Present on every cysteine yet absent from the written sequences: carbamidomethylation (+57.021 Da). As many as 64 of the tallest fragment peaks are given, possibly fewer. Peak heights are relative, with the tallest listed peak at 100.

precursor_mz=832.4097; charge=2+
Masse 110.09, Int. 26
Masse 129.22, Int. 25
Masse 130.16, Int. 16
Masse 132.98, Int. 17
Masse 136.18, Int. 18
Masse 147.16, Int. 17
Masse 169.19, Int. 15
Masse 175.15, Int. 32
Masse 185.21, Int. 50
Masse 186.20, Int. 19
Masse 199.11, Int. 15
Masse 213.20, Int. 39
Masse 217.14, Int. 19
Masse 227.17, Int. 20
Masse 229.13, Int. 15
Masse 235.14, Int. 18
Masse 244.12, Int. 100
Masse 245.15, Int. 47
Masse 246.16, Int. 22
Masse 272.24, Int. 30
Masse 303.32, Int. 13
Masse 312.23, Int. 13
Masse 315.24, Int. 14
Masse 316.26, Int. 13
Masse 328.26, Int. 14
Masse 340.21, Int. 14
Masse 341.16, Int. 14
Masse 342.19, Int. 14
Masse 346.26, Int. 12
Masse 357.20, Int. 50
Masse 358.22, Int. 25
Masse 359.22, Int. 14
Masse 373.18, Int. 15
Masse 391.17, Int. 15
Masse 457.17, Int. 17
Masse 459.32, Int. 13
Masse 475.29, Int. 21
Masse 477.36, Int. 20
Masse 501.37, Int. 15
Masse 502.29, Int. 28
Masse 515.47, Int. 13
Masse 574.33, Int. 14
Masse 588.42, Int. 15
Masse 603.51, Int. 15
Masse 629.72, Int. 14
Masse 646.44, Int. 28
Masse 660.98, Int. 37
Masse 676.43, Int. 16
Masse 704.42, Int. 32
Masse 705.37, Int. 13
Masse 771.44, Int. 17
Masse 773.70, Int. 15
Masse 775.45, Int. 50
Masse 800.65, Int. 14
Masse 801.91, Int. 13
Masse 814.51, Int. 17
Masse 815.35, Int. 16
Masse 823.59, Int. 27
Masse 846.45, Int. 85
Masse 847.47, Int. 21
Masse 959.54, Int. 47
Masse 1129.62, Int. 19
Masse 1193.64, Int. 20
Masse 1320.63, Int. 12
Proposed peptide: IVEESM[Oxidation]IAANICAAR [50%] or IVEESM[Oxidation]IAANLCAAR [50%]
Interpreted peaks, assuming the first: {"846.45": "y8", "775.45": "y7", "185.21": "a2", "959.54": "y9", "213.20": "b2", "704.42": "y6", "175.15": "y1", "823.59": "precursor-H2O^2+", "246.16": "y2", "847.47": "y8 isotope", "1193.64": "y11", "477.36": "y4", "229.13": "y2-NH3", "342.19": "b3", "459.32": "y4-H2O", "705.37": "b6"}

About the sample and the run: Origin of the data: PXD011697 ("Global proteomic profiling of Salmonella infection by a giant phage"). Experimental condition: organism: Salmonella enterica serovar Typhimurium; material: cells; medium: M9CA medium with glucose. For digestion, trypsin was used. What were the spectra measured on? Orbitrap Fusion Lumos. Fragment tolerance: 0.5 m/z.